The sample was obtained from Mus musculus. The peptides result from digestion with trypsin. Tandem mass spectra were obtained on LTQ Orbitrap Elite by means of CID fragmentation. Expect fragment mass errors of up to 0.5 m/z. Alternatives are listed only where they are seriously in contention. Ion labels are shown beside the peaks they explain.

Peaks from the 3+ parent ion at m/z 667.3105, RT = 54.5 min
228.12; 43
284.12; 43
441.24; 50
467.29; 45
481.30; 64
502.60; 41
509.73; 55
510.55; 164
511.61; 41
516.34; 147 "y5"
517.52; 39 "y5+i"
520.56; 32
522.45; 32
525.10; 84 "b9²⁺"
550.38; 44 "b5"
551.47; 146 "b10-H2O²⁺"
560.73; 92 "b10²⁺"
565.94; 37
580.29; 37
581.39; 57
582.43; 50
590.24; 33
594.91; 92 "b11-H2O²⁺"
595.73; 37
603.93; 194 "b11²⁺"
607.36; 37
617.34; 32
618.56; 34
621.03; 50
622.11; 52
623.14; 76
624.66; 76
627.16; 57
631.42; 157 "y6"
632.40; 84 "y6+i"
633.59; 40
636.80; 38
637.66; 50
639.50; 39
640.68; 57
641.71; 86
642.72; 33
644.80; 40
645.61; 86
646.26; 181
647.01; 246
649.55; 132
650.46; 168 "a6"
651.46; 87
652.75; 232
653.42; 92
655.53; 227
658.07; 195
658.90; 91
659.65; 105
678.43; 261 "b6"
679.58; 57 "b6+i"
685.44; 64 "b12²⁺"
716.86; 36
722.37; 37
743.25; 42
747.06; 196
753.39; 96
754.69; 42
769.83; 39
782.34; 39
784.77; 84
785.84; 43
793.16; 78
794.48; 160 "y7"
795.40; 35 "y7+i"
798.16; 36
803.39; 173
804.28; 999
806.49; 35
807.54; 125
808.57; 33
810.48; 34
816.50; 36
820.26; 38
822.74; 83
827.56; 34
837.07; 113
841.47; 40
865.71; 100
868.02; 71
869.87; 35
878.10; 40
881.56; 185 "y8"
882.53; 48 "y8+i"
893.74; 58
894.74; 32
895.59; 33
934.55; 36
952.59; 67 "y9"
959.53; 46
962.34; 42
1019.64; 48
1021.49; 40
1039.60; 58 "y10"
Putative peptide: HDPSLQPWSASYDPGSAK[Carbamidomethyl]
Reliability: low
Close rivals: n/a
Precursor neutral mass: 1998.910 Da